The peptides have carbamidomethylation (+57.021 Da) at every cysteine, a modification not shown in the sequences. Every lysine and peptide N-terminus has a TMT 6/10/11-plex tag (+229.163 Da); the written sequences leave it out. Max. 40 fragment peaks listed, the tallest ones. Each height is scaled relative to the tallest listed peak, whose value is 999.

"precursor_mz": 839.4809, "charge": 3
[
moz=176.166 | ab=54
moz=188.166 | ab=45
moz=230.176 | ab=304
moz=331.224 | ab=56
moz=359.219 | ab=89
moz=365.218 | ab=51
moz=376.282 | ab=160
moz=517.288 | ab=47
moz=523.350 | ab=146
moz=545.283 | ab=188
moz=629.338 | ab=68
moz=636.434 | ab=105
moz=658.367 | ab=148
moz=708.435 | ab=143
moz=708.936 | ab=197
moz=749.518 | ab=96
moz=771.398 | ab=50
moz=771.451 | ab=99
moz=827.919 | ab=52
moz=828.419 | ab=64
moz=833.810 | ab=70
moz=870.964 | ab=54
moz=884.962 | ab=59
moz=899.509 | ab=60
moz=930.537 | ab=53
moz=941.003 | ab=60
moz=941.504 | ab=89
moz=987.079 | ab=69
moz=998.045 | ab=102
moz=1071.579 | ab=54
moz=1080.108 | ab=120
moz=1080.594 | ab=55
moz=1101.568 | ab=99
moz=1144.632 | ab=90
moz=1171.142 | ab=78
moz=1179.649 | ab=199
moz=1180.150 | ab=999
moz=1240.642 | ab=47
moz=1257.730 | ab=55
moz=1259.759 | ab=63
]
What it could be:
1. EGEIIQSDRPGENILLFK (confidence 99%)
Modified residues: only the fixed ones; Elemental formula: C107[13C]8H188N26[15N]2O34; Monoisotopic mass: 2515.4052 Da; Mass error: +6.2 ppm; Cleavages seen: 12 of 17; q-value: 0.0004; Species: Escherichia coli; Peptide ends: one end was not made by the enzyme
Ions assigned: 331.224 [a_1] | 359.219 [b_1] | 376.282 [y_1] | 517.288 [a_3] | 523.350 [y_2] | 545.283 [b_3] | 629.338 [b_9(2+)] | 636.434 [y_3] | 658.367 [b_4] | 708.435 [y_10(2+)] | 708.936 [y_10(2+) 13C] | 749.518 [y_4] | 771.451 [b_5] | 827.919 [b_13(2+)] | 828.419 [b_13(2+) 13C] | 833.810 [prec-NH3(3+)] | 899.509 [b_6] | 941.003 [b_15(2+)] | 941.504 [b_15(2+) 13C] | 1101.568 [b_8] | 1240.642 [b_9-NH3] | 1259.759 [y_9]

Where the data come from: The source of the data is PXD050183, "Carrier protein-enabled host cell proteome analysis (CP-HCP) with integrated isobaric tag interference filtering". Taxon: Escherichia coli. The sample: strain: DH5-alpha; material: cell lysate digest; medium: LB broth. Digestion was done with trypsin. Note that the data were acquired on Orbitrap Fusion with HCD fragmentation.